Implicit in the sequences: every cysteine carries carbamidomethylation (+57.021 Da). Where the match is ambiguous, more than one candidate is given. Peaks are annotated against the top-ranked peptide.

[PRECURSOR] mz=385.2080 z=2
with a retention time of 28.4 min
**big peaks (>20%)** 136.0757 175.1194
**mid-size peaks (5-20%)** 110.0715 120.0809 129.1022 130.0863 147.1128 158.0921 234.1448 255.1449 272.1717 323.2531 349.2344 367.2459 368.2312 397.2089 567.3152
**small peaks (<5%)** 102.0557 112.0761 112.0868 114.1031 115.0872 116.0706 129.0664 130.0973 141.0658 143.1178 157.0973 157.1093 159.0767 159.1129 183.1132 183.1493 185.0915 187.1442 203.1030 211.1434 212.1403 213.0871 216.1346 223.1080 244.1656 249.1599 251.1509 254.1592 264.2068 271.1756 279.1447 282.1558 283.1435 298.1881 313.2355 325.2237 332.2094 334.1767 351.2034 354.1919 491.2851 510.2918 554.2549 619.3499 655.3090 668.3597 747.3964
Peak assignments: 147.1128 [y1+ +K], 234.1448 [y2+ +S], 397.2089 [y3+ +Y], 510.2918 [y4+ +L], 567.3152 [y5+ +G], 668.3597 [y6+ +T], 203.1030 [b2+ +TT], 129.1022 [y1-H2O+], 130.0863 [y1-NH3+], 216.1346 [y2-H2O+], 185.0915 [b2-H2O+], 334.1767 [internal GLY], 136.0757 [imm(Y)]
Peptide call: TTGLYSK - confident, 99%
Chemical formula: C34H56N8O12
Calculated mass: 768.4018 Da
Mass error: -0.4 ppm
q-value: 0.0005
Source protein: Carboxypeptidase D (Cpd, O89001)
Protein positions: 274-280
Observed mass: 768.401 Da
Order not fixed by the main ion series: none

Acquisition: Sample: Mus musculus. Experimental condition: genotype: wild type; material: kidney; extract: integral membrane fraction (carbonate-extracted); time: adult. The proteins underwent trypsin digestion.